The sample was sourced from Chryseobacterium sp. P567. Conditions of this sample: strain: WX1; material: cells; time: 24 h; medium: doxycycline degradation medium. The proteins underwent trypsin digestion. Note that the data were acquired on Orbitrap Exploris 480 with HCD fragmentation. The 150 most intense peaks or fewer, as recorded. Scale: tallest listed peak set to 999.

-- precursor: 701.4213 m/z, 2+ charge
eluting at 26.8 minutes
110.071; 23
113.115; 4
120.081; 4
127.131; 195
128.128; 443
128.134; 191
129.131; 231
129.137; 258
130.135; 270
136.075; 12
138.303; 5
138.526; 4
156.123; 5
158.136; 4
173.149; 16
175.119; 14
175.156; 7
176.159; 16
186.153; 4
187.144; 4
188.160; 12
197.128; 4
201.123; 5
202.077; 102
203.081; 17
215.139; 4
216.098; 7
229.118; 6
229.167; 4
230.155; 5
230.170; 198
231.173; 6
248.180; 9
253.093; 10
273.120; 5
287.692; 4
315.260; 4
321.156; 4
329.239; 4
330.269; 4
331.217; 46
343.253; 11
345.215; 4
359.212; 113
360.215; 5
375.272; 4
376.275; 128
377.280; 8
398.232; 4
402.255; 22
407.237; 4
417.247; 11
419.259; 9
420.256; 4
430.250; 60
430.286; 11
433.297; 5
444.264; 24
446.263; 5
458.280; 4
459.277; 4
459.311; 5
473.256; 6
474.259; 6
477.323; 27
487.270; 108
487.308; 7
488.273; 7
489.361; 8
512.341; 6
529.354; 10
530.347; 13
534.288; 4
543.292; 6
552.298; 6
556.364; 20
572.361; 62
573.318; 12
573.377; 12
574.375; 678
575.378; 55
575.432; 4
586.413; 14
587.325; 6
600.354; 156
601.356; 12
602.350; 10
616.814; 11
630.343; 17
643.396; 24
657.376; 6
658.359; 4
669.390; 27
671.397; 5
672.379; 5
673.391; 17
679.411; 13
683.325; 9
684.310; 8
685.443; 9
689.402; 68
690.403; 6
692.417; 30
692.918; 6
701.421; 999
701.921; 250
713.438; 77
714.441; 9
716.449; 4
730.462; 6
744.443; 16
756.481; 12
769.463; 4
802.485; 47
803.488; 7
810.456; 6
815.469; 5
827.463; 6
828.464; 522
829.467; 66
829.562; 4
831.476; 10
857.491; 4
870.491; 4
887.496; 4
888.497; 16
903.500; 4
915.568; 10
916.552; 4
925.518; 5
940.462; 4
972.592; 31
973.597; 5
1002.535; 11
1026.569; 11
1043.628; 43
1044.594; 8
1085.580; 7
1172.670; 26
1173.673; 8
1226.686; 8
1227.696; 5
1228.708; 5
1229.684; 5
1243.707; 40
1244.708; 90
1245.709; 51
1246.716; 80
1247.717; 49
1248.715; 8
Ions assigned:
- y1, 376.28
- y2, 477.32
- y3, 574.38
- y4, 689.40
- y5, 802.49
- y6, 915.57
- y7, 972.59
- y8, 1043.63
- b1, 359.21
- b2, 430.25
- b3, 487.27
- b4, 600.35
- b5, 713.44
- b6, 828.46
- b7, 925.52
- b8, 1026.57
- y2-H2O, 459.31
- y3-H2O, 556.36
- y4-H2O, 671.40
- y4-NH3, 672.38
- b6-H2O, 810.46
- a1, 331.22
- a2, 402.26
- a3, 459.28
- a4, 572.36
- a5, 685.44
- precursor-H2O^2, 692.42
- precursor^2, 701.42
- int. ID-CO, 201.12
- int. ID, 229.12
- cleaved tag, 230.17
- reporter, 127.13
- reporter, 128.13
- reporter, 128.13
- reporter, 129.13
- reporter, 129.14
- reporter, 130.14
- cleaved tag isotope, 231.17
- b1 isotope, 360.22
- y1 isotope, 377.28
- b3 isotope, 488.27
- y3 isotope, 575.38
- b4 isotope, 601.36
- y4 isotope, 690.40
- precursor-H2O^2 isotope, 692.92
- precursor^2 isotope, 701.92
- b5 isotope, 714.44
- y5 isotope, 803.49
- b6 isotope, 829.47
- y7 isotope, 973.60
Top candidate: [TMT6plex]-EAGIIDPTK[TMT6plex]
Posterior probability: 0.99
Chemical formula: C57[13C]8H110N12[15N]2O19 | Precursor error: -0.0 ppm | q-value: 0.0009 | Precursor neutral mass: 1400.828 Da | Cleavage: one end was not made by the enzyme | Stretches of unproven order: none